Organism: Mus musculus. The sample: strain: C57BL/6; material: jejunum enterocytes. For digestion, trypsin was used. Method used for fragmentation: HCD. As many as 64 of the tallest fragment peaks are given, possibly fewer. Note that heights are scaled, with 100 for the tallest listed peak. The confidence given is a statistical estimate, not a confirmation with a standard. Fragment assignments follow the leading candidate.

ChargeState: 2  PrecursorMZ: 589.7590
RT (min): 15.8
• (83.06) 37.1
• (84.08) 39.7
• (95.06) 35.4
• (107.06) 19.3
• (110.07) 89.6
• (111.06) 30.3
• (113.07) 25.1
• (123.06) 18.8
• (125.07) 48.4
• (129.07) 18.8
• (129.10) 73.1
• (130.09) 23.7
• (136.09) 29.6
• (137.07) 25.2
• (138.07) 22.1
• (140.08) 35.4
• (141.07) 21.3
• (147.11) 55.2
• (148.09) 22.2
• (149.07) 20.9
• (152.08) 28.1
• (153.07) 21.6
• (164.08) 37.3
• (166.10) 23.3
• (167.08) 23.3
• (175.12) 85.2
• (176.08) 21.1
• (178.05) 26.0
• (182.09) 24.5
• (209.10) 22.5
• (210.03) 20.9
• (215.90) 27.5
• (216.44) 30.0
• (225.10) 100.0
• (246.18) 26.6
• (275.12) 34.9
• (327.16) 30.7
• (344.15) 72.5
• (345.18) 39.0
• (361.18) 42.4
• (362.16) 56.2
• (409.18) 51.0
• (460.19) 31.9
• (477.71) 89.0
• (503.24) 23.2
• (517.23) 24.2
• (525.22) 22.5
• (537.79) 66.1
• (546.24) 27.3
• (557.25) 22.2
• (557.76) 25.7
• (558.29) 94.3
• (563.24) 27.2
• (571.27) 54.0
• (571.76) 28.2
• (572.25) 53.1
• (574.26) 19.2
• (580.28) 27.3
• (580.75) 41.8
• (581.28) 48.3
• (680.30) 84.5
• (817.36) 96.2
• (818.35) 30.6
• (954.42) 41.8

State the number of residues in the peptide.
10 residues.

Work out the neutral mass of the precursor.
Multiplying (m/z − 1.00728) by 2 gives a neutral mass of 1177.503 Da.

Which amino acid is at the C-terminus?
Arginine, i.e. R.

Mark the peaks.
110.07 -> imm. H; 175.12 -> y1+; 225.10 -> b2+; 344.15 -> b3-H2O+; 361.18 -> y3+; 362.16 -> b3+; 409.18 -> y7++; 477.71 -> y8++; 546.24 -> y9++; 580.75 -> parent-H2O++; 680.30 -> y6+; 817.36 -> y7+; 954.42 -> y8+

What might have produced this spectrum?
SHHHGFDADR - near certain, 99%

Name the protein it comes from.
Annexin A13 (Anxa13, Q99JG3), residues 10 to 19.